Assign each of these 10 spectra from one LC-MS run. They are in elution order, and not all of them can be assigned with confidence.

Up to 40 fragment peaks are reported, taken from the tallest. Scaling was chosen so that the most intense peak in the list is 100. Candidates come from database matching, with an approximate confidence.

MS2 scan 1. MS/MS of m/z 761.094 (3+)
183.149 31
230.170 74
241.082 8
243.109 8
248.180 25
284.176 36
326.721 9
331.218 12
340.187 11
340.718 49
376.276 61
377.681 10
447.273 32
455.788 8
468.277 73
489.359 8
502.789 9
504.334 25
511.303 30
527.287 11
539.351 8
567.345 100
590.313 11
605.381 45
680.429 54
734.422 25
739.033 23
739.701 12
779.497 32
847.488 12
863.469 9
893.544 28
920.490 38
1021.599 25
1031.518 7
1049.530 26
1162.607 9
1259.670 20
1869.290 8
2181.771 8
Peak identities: y(1) +K[TMT6plex] 376.276; y(2) +Q 504.334; y(3) +T 605.381; y(4) +E 734.422; y(5) +E 863.469; y(6) +G 920.490; y(7) +E 1049.530; y(8) +L 1162.607; y(9) +P 1259.670; b(1) +[TMT6plex]-T 331.218; b(2) +H 468.277; b(3) +V 567.345; b(3) 2+ 284.176; b(4) +I 680.429; b(4) 2+ 340.718; b(5) +V 779.497; b(6) +N 893.544; b(6) 2+ 447.273; b(7) +Q 1021.599; b(7) 2+ 511.303; y(7)-H2O 1031.518; b(7)-NH3 2+ 502.789; a(3) 539.351; internal NQ 243.109; internal PLE 340.187; tag ion 230.170
Top candidate: [TMT6plex]-THVIVNQPLEGEETQK[TMT6plex] via the M+1 peak
Posterior probability: 99%

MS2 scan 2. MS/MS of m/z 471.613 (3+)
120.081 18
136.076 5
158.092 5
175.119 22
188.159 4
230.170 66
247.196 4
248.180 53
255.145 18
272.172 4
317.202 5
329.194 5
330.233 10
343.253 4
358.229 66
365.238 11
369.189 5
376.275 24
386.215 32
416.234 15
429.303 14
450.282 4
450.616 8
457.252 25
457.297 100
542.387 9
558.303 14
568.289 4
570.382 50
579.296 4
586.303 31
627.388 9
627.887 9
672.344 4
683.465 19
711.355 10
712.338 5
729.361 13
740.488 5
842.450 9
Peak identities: y(1) +R 175.119; y(2) +P 272.172; y(3) +G 329.194; y(4) +G 386.215; y(5) +A 457.252; y(6) +T 558.303; y(7) +N 672.344; y(8) +G 729.361; y(9) +L 842.450; b(1) +[TMT6plex]-Q 358.229; b(2) +V 457.297; b(3) +I 570.382; b(4) +L 683.465; b(5) +G 740.488; y(1)-NH3 158.092; y(2)-NH3 255.145; y(4)-NH3 369.189; y(8)-H2O 711.355; y(8)-NH3 712.338; a(1) 330.233; a(2) 429.303; a(3) 542.387; tag ion 230.170
Top candidate: [TMT6plex]-QVILGNTAGGPR via the M+1 peak
Posterior probability: 99%

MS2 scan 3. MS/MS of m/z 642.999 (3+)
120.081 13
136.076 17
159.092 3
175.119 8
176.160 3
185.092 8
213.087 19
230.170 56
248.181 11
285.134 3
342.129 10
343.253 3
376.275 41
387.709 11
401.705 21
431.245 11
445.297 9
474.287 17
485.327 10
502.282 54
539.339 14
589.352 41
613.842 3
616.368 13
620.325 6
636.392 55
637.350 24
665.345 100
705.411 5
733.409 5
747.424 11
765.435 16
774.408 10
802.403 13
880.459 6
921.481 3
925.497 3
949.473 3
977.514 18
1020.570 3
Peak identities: y(1) +K[TMT6plex] 376.275; y(2) +Y 539.339; y(3) +P 636.392; y(4) +E 765.435; y(5) +D 880.459; y(6) +P 977.514; b(2) +[TMT6plex]-SN 431.245; b(3) +A 502.282; b(4) +Y 665.345; b(5) +H 802.403; b(5) 2+ 401.705; b(6) +F 949.473; y(4)-H2O 747.424; a(3) 474.287; a(4) 637.350; a(5) 774.408; a(6) 921.481; internal PD-CO 185.092; internal PD 213.087; internal HF 285.134; internal PDE 342.129; immonium F 120.081; immonium Y 136.076; tag ion 230.170
Top candidate: [TMT6plex]-SNAYHFPDEPYK[TMT6plex] via the M+1 peak
Posterior probability: 99%

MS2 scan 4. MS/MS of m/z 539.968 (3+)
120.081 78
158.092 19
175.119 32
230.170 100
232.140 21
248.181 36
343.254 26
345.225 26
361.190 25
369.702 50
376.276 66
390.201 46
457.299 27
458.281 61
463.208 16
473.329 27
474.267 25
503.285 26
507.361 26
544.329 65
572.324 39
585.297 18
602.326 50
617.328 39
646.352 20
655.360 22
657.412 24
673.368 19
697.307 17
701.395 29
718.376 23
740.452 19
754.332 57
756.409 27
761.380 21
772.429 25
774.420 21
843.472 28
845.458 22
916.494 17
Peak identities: y(1) +R 175.119; y(2) +G 232.140; y(3) +L 345.225; y(4) +E 474.267; y(5) +Q 602.326; y(6) +V 701.395; y(7) +A 772.429; y(8) +A 843.472; b(1) +[TMT6plex]-L 343.254; b(2) +D 458.281; b(3) +N 572.324; b(4) +T 673.368; b(5) +T 774.420; b(6) +A 845.458; b(7) +A 916.494; y(1)-NH3 158.092; y(5)-NH3 585.297; b(4)-H2O 655.360; b(5)-H2O 756.409; a(3) 544.329; tag ion 230.170
Top candidate: [TMT6plex]-LDNTTAAVQELGR via the M+1 peak
Posterior probability: 99%

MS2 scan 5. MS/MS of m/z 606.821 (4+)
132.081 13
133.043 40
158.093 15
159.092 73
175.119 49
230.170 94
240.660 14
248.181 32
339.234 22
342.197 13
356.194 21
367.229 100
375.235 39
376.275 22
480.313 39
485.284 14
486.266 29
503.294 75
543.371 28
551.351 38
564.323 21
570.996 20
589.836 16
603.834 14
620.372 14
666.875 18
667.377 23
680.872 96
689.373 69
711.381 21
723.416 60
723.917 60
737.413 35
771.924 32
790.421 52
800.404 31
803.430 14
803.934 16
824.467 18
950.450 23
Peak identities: y(1) +R 175.119; y(3) +SL 375.235; y(4) +Q 503.294; y(5) +W 689.373; y(6) +T 790.421; y(7) +C[Carbamidomethyl] 950.450; y(13) 2+ 800.404; b(1) +[TMT6plex]-H 367.229; b(2) +L 480.313; b(2) 2+ 240.660; b(3) +A 551.351; b(4) +C[Carbamidomethyl] 711.381; b(4) 2+ 356.194; b(5) +L 824.467; b(8) 2+ +PRE 603.834; b(10) 2+ +PG 680.872; b(11) 2+ +L 737.413; y(1)-NH3 158.093; y(4)-H2O 485.284; y(4)-NH3 486.266; a(1) 339.234; immonium C(cam) 133.043; immonium W 159.092; tag ion 230.170
Top candidate: [TMT6plex]-HLAC[Carbamidomethyl]LPREPGLC[Carbamidomethyl]TWQSLR via the M+1 peak
Posterior probability: 99%

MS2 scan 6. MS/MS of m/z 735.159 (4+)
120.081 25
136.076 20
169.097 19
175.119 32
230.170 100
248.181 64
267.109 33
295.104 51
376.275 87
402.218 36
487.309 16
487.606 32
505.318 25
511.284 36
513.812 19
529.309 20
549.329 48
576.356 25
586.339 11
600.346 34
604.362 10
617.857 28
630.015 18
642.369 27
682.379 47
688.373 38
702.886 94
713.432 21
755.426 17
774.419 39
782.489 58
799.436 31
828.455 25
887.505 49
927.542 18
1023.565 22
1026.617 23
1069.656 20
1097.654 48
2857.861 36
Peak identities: y(1) +K[TMT6plex] 376.275; y(2) +E 505.318; y(3) +A 576.356; b(6) 927.542; b(7) +V 1026.617; b(7) 2+ 513.812; b(8) +A 1097.654; b(8) 2+ 549.329; b(9) 2+ +H 617.857; b(10) 2+ +E 682.379; b(12) 2+ +P[Oxidation]A 774.419; y(2)-H2O 487.309; a(8) 1069.656; tag ion 230.170
Top candidate: [TMT6plex]-RLEGELVAHEP[Oxidation]AIQNVLDMAEK[TMT6plex] via the M+1 peak
Posterior probability: 80%
Close rivals: [TMT6plex]-RLEGELVAHEPAIQNVLDM[Oxidation]AEK[TMT6plex] via the M+1 peak, 10%

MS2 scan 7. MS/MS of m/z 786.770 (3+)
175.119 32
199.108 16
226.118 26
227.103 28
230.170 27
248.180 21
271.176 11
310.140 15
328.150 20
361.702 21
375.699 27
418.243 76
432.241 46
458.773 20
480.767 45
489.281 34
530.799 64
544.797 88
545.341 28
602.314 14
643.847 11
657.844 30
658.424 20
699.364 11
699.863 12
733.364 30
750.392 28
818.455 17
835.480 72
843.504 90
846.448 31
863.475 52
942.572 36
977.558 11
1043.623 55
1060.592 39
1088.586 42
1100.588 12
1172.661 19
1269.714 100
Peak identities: y(1) +R 175.119; y(5) 545.341; y(6) +L 658.424; y(8) +GQ 843.504; y(9) +V 942.572; y(10) +T 1043.623; y(11) +E 1172.661; y(12) +P 1269.714; b(4) 750.392; b(4) 2+ 375.699; b(5) +L 863.475; b(5) 2+ 432.241; b(6) 2+ +P 480.767; b(7) +Q 1088.586; b(7) 2+ 544.797; b(9) 2+ +PE 657.844; y(2)-NH3 271.176; b(4)-NH3 733.364; b(5)-NH3 846.448; b(10)-H2O 2+ 699.364; a(5) 835.480; a(7) 1060.592; internal PE-CO 199.108; internal PQ 226.118; internal PE 227.103; internal PET-H2O 310.140; internal PET 328.150; tag ion 230.170; b(10)-H2O 2+ isotope 699.863
Top candidate: [TMT6plex]-RFC[Carbamidomethyl]GLPQPETVGQLGTVLR via the M+1 peak
Posterior probability: 99%

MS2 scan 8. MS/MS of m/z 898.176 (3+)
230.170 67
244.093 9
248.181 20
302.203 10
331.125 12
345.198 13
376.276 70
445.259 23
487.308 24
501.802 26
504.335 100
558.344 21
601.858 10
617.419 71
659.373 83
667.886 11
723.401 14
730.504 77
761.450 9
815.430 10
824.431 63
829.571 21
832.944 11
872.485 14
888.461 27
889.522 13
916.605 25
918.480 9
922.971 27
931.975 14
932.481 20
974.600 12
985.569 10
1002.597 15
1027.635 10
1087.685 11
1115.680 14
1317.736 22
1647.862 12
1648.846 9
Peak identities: y(1) +K[TMT6plex] 376.276; y(2) +Q 504.335; y(3) +I 617.419; y(4) +L 730.504; y(5) +V 829.571; y(6) +S 916.605; b(1) +[TMT6plex]-D 345.198; b(4) +RFI 761.450; b(5) 2+ +Q 445.259; b(6) +L 1002.597; b(6) 2+ 501.802; b(7) +L 1115.680; b(7) 2+ 558.344; b(8) 2+ +S 601.858; b(9) +D 1317.736; b(9) 2+ 659.373; b(10) 2+ +Q 723.401; b(12) +SD 1647.862; b(12) 2+ 824.431; b(13) 2+ +Q 888.461; b(14) 2+ +S 931.975; y(2)-NH3 487.308; y(7)-NH3 1027.635; b(5)-NH3 872.485; b(6)-NH3 985.569; b(12)-H2O 2+ 815.430; b(14)-H2O 2+ 922.971; a(6) 974.600; a(7) 1087.685; internal DQ 244.093; internal SDQ 331.125; tag ion 230.170; b(14) 2+ isotope 932.481
Top candidate: [TMT6plex]-DRFIQLLSDQSDQSVLIQK[TMT6plex] via the M+1 peak
Posterior probability: 99%

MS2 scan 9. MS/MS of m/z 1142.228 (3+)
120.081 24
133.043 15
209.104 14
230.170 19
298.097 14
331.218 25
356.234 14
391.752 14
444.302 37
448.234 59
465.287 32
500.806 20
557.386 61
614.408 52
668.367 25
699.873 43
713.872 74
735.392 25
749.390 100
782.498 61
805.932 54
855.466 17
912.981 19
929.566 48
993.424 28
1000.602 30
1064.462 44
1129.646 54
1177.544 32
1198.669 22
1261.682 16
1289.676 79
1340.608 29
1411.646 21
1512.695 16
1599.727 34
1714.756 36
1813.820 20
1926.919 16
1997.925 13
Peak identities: y(3) +LC[Carbamidomethyl]R 448.234; y(8) 993.424; y(9) +A 1064.462; y(10) +L 1177.544; y(11) +Y 1340.608; y(12) +A 1411.646; y(13) +T 1512.695; y(14) +S 1599.727; y(15) +D 1714.756; y(16) +V 1813.820; y(17) +L 1926.919; b(1) +[TMT6plex]-T 331.218; b(2) +L 444.302; b(3) +L 557.386; b(4) +G 614.408; b(6) +PA 782.498; b(7) +F 929.566; b(8) +A 1000.602; b(9) +E 1129.646; b(10) +C[Carbamidomethyl] 1289.676; b(11) 2+ +H 713.872; b(12) 2+ +A 749.390; b(13) 2+ +L 805.932; b(14) 2+ +V 855.466; b(15) 2+ +D 912.981; a(10) 1261.682; internal HA 209.104; internal C[Carbamidomethyl]H 298.097; immonium F 120.081; immonium C(cam) 133.043; tag ion 230.170
Top candidate: [TMT6plex]-TLLGPAFAEC[Carbamidomethyl]HALVDSTAYLAAC[Carbamidomethyl]AQDLC[Carbamidomethyl]R via the M+1 peak
Posterior probability: 99%

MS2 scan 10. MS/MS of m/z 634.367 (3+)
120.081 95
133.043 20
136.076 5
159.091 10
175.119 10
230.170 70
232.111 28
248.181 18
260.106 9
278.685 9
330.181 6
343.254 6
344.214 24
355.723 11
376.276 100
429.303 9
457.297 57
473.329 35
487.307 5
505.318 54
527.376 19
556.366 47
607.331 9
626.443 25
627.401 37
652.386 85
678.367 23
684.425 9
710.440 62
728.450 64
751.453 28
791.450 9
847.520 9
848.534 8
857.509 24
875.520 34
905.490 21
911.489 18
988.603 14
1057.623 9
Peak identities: y(1) +K[TMT6plex] 376.276; y(2) +E 505.318; y(3) +F 652.386; y(4) +V 751.453; y(5) +C[Carbamidomethyl] 911.489; b(1) +[TMT6plex]-N 344.214; b(2) +L 457.297; b(3) +V 556.366; b(4) +A 627.401; b(5) +T 728.450; b(6) +F 875.520; b(7) +I 988.603; y(2)-H2O 487.307; b(5)-H2O 710.440; b(6)-H2O 857.509; a(2) 429.303; a(6) 847.520; internal C[Carbamidomethyl]V-CO 232.111; internal C[Carbamidomethyl]V 260.106; immonium F 120.081; immonium C(cam) 133.043; tag ion 230.170
Top candidate: [TMT6plex]-NLVATFIC[Carbamidomethyl]VFEK[TMT6plex] via the M+2 peak
Posterior probability: 99%

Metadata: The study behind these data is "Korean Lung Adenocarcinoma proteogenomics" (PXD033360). Species of origin: Homo sapiens. Experimental condition: material: lung tissue; clinical group: never-smoker lung adenocarcinoma without EGFR or ALK alteration; extract: tryptic peptides, high-pH reversed-phase fraction, global proteome; fraction: 9. Protease used: trypsin. Instrument: Q Exactive, HCD.